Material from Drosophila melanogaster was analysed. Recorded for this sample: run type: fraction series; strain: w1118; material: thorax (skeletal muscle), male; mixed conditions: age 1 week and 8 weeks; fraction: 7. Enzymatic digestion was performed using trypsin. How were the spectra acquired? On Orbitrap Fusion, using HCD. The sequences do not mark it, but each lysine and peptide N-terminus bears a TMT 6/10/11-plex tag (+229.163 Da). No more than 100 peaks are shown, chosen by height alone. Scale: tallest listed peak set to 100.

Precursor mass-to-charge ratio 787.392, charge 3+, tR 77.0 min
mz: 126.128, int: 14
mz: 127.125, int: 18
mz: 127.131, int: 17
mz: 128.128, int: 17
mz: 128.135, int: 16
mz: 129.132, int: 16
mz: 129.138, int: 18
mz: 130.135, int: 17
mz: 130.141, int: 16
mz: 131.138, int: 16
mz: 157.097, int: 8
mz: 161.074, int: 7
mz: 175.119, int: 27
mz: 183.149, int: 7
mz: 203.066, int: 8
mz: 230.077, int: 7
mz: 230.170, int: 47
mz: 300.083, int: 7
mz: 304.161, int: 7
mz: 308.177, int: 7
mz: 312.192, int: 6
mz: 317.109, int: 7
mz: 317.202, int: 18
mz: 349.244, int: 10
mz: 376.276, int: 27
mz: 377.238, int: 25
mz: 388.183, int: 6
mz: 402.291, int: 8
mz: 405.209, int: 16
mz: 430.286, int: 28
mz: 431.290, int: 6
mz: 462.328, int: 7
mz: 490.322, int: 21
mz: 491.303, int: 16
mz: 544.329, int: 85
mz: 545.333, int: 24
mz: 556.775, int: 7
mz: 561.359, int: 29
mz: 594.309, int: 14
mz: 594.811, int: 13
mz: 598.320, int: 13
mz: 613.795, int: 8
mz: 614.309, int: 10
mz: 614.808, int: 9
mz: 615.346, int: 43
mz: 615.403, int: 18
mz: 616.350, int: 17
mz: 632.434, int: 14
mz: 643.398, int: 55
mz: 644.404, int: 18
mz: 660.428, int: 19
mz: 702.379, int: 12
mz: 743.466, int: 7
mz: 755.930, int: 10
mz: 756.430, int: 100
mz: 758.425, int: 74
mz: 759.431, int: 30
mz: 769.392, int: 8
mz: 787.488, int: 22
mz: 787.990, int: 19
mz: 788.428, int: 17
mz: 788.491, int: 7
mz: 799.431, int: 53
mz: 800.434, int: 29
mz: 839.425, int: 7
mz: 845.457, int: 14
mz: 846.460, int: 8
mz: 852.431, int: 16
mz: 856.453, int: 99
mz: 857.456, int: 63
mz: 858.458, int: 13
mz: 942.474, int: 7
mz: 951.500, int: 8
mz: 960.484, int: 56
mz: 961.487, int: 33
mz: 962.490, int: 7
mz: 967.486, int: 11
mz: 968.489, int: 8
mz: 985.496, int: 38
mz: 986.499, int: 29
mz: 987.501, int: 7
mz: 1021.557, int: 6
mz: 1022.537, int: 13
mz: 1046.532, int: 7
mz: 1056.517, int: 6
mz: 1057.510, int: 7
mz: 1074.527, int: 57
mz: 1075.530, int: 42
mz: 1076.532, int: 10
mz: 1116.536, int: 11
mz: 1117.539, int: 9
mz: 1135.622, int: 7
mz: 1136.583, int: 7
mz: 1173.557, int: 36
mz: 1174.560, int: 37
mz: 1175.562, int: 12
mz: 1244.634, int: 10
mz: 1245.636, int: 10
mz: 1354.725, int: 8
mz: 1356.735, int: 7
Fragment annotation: 175.119 y1, 304.161 y2, 405.209 y3, 615.346 y5, 308.177 y5++, 702.379 y6, 799.431 y7, 856.453 y8, 985.496 y9, 1116.536 y10, 1173.557 y11, 317.202 b1, 430.286 b2, 544.329 b3, 643.398 b4, 758.425 b5, 845.457 b6, 960.484 b7, 1074.527 b8, 1244.634 b10, 388.183 y3-NH3, 598.320 y5-NH3, 839.425 y8-NH3, 967.486 y9-H2O, 942.474 b7-H2O, 1056.517 b8-H2O, 1057.510 b8-NH3, 402.291 a2, 615.403 a4, 1046.532 a8, 203.066 internal DS, 230.077 internal DN, 312.192 internal PLT, 317.109 internal SDN, 230.170 cleaved tag, 126.128 tag reporter, 127.125 tag reporter, 127.131 tag reporter, 128.128 tag reporter, 128.135 tag reporter, 129.132 tag reporter, 129.138 tag reporter, 130.135 tag reporter, 130.141 tag reporter, 131.138 tag reporter, 431.290 b2 M+1, 545.333 b3 M+1, 616.350 y5 M+1, 644.404 b4 M+1, 759.431 b5 M+1, 800.434 y7 M+1, 846.460 b6 M+1, 857.456 y8 M+1, 858.458 y8 M+2, 961.487 b7 M+1, 962.490 b7 M+2, 968.489 y9-H2O M+1, 986.499 y9 M+1, 987.501 y9 M+2, 1075.530 b8 M+1, 1076.532 b8 M+2, 1117.539 y10 M+1, 1174.560 y11 M+1, 1175.562 y11 M+2, 1245.636 b10 M+1
Best candidate: SINVDSDNLGMEGPSPLTER
ID confidence: 99%
Modifications: only the fixed ones; Intensity explained: 74%; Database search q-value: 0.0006; Order not shown by the fragments: P16-L17